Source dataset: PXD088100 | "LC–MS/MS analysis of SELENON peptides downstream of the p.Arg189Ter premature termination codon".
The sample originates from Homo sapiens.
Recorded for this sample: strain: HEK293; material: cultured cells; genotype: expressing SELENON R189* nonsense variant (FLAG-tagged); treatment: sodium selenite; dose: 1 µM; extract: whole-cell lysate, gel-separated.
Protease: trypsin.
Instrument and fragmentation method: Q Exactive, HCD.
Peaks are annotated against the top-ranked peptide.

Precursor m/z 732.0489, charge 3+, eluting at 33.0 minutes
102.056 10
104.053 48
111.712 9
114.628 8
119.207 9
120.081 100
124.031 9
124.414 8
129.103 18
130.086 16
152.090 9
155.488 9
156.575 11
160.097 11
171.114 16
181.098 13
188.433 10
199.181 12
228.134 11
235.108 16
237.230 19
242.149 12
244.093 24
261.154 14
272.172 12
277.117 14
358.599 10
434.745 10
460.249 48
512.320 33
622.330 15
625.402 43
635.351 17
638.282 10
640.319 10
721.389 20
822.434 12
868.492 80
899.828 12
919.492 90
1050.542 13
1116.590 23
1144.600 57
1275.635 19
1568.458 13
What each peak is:
y5 622.330
y6 +V 721.389
y7 +T 822.434
y8 +P 919.492
y8^2 460.249
y9 +M 1050.542
b4 512.320
b5 +I 625.402
b7 +QD 868.492
b7^2 434.745
b9 +FE 1144.600
b10 +M 1275.635
y1-18 129.103
y1-17 130.086
int IQ 242.149
int QD 244.093
int FE 277.117
imm(E) 102.056
imm(M) 104.053
imm(F) 120.081
First choice: RIELIQDFEMPTVC[+57.0215]TTIK
Estimated probability: 0.90
PTMs: carbamidomethylation on C14; Molecular formula: C96H160N24O30S2; Mass error: +3.4 ppm; Intensity explained: 70%; Backbone bonds with an ion: 8 of 17; Taxon: Homo sapiens